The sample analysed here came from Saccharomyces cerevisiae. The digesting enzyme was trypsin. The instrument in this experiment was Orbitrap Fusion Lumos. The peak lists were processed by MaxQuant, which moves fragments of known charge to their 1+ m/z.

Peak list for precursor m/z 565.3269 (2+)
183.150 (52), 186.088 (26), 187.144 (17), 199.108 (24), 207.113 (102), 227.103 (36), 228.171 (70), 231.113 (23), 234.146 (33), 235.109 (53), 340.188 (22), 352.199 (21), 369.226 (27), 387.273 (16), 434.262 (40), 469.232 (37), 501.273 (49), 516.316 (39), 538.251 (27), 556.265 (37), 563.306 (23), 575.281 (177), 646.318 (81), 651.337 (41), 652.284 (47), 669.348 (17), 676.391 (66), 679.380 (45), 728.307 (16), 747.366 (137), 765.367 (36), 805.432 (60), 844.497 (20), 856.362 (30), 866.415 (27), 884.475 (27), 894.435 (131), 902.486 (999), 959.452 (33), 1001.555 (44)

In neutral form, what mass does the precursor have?
M = (m/z − 1.00728) × 2 = 1128.639 Da.

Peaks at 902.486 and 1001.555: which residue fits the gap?
The distance between the peaks is 99.069, which fits the residue mass of valine (V), 99.068.

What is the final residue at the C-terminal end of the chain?
Lysine, K.

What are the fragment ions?
mz,ion
902.486,y8
228.171,b2
676.391,y6
805.432,y7
1001.555,y9
434.262,y4
556.265,int PELES
469.232,int PELE
227.103,int PE
234.146,y2
884.475,y8-H2O
199.108,int PE-CO
563.306,y5
340.188,b6-NH3^2
669.348,int PELESI

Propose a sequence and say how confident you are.
KVPELESISK
Match confidence: confident

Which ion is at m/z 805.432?
Identity of m/z 805.432: y7 - the last 7 residues (ELESISK), charge 1+.

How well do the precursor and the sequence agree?
By calculation the m/z is 565.3268, which means an error of +0.2 ppm.

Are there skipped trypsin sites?
It contains 1, located after K1.

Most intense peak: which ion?
m/z 902.486 is y8: the last 8 residues (PELESISK), charge 1+.